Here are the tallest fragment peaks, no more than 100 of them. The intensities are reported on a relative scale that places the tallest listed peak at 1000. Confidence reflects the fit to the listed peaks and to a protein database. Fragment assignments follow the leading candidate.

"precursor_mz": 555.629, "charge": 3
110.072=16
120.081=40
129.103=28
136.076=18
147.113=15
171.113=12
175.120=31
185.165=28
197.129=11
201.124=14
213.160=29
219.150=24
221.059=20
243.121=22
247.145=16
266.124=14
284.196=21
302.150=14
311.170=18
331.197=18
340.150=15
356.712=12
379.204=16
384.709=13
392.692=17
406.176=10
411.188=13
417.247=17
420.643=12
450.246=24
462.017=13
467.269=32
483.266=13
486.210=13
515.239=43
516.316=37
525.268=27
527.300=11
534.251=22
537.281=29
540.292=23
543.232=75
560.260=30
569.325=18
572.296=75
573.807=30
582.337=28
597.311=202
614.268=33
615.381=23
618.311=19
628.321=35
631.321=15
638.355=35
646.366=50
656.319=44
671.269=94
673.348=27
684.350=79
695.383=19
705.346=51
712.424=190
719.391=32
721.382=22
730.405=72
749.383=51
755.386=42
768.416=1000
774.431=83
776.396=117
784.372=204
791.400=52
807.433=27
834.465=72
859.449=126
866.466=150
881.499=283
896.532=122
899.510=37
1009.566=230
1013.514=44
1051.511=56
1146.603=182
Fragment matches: 768.416: y6 | 881.499: y7 | 1009.566: y8 | 784.372: b7 | 776.396: y13²⁺ | 572.296: y4 | 543.232: internal-NYHQ | 656.319: b6 | 628.321: a6 | 573.807: y9²⁺ | 136.076: imm(Y) | 311.170: internal-PVN | 392.692: b7²⁺ | 110.072: imm(H) | 266.124: internal-HQ | 302.150: y2 | 384.709: y6²⁺ | 486.210: internal-ANYH | 171.113: b2 | 197.129: internal-PV | 406.176: internal-GANY
Top candidate: LGANYHQIPVNRPW (very strong)
Modified residues: none
Formula: C77H113N23O19
Cleavages seen: 8 of 13
Source protein: Peroxisomal catalase (Q9XZD5)
Organism: Toxoplasma gondii
Neutral mass: 1663.865 Da
Specificity: one end was not made by the enzyme
Residues the ladder does not order: A3-Y5, P9-V10, N11-R12, P13-W14

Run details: The study's record names Homo sapiens and Toxoplasma gondii RH. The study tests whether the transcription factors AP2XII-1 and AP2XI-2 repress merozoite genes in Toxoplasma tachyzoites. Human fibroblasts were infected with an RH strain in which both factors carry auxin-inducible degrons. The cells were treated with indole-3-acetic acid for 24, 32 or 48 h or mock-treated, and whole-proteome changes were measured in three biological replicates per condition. Recorded for this sample: strain: RH AP2XII-1 mAID / AP2XI-2 mAID; material: infected human foreskin fibroblast cells; genotype: AP2XII-1 and AP2XI-2 conditional double knockdown (auxin-inducible degron); treatment: indole-3-acetic acid (AP2 depletion); time: 48 h; medium: DMEM with 10% fetal bovine serum. enzyme=trypsin. Instrument = Q Exactive HF.